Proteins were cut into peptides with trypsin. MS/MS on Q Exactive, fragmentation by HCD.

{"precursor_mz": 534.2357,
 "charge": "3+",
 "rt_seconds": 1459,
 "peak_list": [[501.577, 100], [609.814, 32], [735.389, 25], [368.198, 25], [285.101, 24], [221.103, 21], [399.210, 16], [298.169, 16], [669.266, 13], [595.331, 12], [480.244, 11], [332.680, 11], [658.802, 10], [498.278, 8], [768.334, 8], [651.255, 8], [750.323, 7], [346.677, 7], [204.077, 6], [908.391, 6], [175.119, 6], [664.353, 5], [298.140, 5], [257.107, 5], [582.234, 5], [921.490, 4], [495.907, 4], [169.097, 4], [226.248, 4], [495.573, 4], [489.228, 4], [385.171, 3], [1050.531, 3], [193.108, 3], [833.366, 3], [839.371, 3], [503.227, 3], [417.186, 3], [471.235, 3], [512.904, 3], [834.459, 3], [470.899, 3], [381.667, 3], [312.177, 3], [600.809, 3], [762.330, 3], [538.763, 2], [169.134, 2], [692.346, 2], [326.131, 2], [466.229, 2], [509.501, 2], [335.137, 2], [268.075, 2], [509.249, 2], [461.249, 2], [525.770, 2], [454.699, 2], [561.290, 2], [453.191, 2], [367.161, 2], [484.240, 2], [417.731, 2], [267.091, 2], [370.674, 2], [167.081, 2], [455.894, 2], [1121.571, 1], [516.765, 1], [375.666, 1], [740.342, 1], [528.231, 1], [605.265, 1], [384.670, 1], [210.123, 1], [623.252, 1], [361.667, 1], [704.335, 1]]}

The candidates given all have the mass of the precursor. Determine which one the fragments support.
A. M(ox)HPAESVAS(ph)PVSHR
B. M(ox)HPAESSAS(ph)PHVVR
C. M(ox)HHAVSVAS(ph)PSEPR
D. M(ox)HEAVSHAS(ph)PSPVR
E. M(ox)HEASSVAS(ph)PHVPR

A fits best. Matches among the b and y ions: 19 for A, 7 for B, 3 for C, 4 for D and 3 for E.

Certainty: confident, 99%
Annotation: prec-H3PO4^3 (501.577) | y12-H3PO4^2 (609.814) | y7-H3PO4 (735.389) | y7-H3PO4^2 (368.198) | b2 (285.101) | b2-CH4SO (221.103) | y3 (399.210) | y5^2 (298.169) | b6 (669.266) | y5 (595.331) | y6-H3PO4^2 (332.680) | y12^2 (658.802) | y4 (498.278) | b7 (768.334) | b6-H2O (651.255) | b7-H2O (750.323) | b9-H3PO4 (908.391) | y1 (175.119) | y6-H3PO4 (664.353) | PAE internal (298.140) | a2 (257.107) | b5 (582.234) | y9-H3PO4 (921.490) | PA internal (169.097) | PAES internal (385.171) | y10-H3PO4 (1050.531) | y7 (833.366) | b8 (839.371) | b10-H3PO4^2 (503.227) | y7^2 (417.186) | prec-CH4SO^3 (512.904) | y8-H3PO4 (834.459) | y6^2 (381.667) | y2 (312.177) | y6 (762.330) | b6-H2O^2 (326.131) | b6^2 (335.137) | y9-H3PO4^2 (461.249) | y10-H3PO4^2 (525.770) | b9-H3PO4^2 (454.699) | y11-H3PO4^2 (561.290) | b4 (453.191) | PAESV internal (484.240) | y8-H3PO4^2 (417.731) | b2-H2O (267.091) | y11-H3PO4 (1121.571) | b7-H2O^2 (375.666) | a7 (740.342) | prec-H2O^3 (528.231) | b6-CH4SO (605.265) | b7^2 (384.670) | b7-CH4SO (704.335)